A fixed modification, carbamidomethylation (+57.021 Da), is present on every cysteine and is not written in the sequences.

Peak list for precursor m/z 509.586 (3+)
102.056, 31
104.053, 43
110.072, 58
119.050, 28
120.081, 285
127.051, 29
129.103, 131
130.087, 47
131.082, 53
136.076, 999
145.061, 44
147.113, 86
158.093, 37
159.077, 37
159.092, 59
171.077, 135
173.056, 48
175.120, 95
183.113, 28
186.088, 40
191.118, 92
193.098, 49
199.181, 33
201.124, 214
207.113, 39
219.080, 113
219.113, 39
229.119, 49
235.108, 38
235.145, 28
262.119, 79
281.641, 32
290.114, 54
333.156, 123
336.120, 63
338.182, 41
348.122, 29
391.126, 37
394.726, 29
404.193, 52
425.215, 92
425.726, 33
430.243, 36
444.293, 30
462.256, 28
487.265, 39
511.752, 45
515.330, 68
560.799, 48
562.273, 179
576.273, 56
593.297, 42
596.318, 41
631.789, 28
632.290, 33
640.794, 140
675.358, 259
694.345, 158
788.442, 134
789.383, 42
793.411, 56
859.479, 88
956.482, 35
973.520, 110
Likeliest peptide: none found
Measured neutral mass: 1525.736 Da

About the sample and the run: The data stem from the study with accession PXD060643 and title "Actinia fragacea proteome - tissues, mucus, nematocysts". The material is from Actinia fragacea. Recorded for this sample: extract: SDT buffer protein extract, trypsin digest. The digestion used trypsin. Acquisition details: instrument Q Exactive HF, fragmentation HCD.